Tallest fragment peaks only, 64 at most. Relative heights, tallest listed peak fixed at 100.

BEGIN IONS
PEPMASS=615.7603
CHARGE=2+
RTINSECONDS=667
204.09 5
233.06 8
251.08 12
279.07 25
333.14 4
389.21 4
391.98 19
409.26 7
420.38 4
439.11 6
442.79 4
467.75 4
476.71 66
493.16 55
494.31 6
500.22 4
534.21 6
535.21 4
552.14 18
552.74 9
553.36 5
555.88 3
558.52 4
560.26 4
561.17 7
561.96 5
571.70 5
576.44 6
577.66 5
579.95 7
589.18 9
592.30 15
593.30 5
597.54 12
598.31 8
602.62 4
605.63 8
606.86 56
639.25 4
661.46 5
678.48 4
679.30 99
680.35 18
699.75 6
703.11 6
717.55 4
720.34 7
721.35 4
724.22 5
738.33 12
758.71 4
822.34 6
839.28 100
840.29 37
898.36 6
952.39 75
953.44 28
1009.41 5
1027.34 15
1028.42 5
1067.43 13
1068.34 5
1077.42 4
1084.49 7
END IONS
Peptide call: YDLC[Carbamidomethyl]SVC[Carbamidomethyl]EGK
Estimated confidence: 0.99
Elemental formula: C50H79N13O19S2 | Calculated mass: 1229.5057 Da | Precursor error: +0.3 ppm | Matched intensity: 80% | Cleavages seen: 9 of 9 | Source protein: Sequestosome-1 (SQSTM1, Q13501) | Cleavage: one end was not made by the enzyme | Order not shown by the fragments: none
Annotated peaks: 839.28 (y7), 679.30 (y6), 952.39 (y8), 476.71 (y8^2), 606.86 (p-H2O^2), 493.16 (y4), 840.29 (y7 isotope), 953.44 (y8 isotope), 279.07 (b2), 391.98 (b3), 680.35 (y6 isotope), 552.14 (b4), 592.30 (y5), 1027.34 (b8), 1067.43 (y9), 738.33 (b6), 251.08 (a2), 720.34 (b6-H2O), 1084.49 (b9), 898.36 (b7), 822.34 (y7-NH3), 494.31 (y4 isotope), 204.09 (y2), 1028.42 (b8 isotope), 1068.34 (y9 isotope), 1009.41 (b8-H2O), 593.30 (y5 isotope), 333.14 (y3), 639.25 (b5), 721.35 (b6-H2O isotope)

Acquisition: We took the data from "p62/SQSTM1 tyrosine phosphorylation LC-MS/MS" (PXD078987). The sample was sourced from Homo sapiens. Experimental condition: strain: HEK293T; material: cells; genotype: Flag-p62 with wild-type Lck overexpression; treatment: pervanadate; time: 24 h transfection, 20 min pervanadate; extract: anti-Flag immunoprecipitate, in-gel tryptic digest. Protein digestion was performed with trypsin. MS2 spectra: CID, acquired on LTQ Orbitrap Elite. MS2 resolution: low (0.5 m/z tolerance).